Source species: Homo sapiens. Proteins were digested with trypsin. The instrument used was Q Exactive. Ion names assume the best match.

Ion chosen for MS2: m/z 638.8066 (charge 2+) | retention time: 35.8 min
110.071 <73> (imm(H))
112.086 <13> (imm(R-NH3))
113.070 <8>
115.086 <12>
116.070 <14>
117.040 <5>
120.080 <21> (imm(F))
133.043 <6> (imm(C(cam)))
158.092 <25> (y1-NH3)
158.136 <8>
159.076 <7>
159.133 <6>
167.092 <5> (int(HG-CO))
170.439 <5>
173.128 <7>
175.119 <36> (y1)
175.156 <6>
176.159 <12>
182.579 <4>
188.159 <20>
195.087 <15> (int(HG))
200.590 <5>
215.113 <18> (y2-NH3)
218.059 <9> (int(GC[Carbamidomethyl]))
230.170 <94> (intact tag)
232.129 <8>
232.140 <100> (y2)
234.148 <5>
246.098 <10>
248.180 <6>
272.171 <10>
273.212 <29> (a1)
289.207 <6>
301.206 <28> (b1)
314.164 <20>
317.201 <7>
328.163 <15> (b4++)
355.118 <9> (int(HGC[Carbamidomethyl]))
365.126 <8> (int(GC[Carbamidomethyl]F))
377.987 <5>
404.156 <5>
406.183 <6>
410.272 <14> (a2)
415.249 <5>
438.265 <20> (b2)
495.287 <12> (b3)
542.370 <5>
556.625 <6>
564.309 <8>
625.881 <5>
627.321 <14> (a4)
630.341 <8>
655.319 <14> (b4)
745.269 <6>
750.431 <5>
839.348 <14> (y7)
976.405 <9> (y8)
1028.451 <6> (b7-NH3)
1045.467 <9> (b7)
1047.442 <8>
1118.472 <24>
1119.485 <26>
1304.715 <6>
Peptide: [TMT6plex]-AHGC[Carbamidomethyl]FQDGR
ID confidence: 0.99
Precursor error: +0.4 ppm
Matched intensity: 66%
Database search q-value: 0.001
Residues the ladder does not order: F5-D7